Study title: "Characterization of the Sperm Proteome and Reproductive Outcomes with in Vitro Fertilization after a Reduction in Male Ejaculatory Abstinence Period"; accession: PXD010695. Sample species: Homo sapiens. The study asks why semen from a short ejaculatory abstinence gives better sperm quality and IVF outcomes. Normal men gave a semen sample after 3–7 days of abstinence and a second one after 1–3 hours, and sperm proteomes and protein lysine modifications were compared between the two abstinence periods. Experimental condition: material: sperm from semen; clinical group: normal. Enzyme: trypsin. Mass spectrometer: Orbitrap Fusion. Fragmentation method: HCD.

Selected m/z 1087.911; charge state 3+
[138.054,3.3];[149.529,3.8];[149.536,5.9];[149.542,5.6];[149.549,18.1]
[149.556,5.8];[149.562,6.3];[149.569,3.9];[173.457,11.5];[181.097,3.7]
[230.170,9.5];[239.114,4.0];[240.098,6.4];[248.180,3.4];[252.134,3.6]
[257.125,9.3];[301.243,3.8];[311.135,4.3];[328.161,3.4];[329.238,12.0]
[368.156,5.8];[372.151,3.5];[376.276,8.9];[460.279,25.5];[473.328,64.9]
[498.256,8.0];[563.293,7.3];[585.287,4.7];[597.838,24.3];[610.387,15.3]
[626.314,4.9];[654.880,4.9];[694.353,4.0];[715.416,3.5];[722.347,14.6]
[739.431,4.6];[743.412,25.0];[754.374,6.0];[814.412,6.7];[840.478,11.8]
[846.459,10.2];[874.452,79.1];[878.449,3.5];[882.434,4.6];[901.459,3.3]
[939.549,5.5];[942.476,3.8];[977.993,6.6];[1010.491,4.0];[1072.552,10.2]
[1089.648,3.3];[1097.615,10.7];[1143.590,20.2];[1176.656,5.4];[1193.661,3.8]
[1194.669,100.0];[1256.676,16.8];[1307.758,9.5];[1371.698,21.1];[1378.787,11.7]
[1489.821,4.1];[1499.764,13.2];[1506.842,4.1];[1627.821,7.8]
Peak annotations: 376.276 [y1], 473.328 [y2], 610.387 [y3], 739.431 [y4], 840.478 [y5], 939.549 [y6], 1097.615 [y8], 1194.669 [y9], 597.838 [y9^2+], 1307.758 [y10], 1378.787 [y11], 1506.842 [y12], 329.238 [b1], 460.279 [b2], 743.412 [b4], 874.452 [b5], 1072.552 [b7], 1143.590 [b8], 1256.676 [b9], 1371.698 [b10], 1499.764 [b11], 1627.821 [b12], 1176.656 [y9-H2O], 1489.821 [y12-NH3], 301.243 [a1], 715.416 [a4], 846.459 [a5], 257.125 [int QQ], 328.161 [int QQA], 368.156 [int TEH], 372.151 [int DQQ], 498.256 [int PTALD], 585.287 [int PGTVTE], 626.314 [int PTALDQ], 230.170 [tag ion]
Likeliest peptide: [TMT6plex]-VMPWMPTALDQQQQALPGTVTEHPK[TMT6plex]
Certainty: 0.99
Molecular formula: C140[13C]8H235N35[15N]2O41S2
Monoisotopic mass: 3260.7092 Da
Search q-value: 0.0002
Neutral mass: 3260.711 Da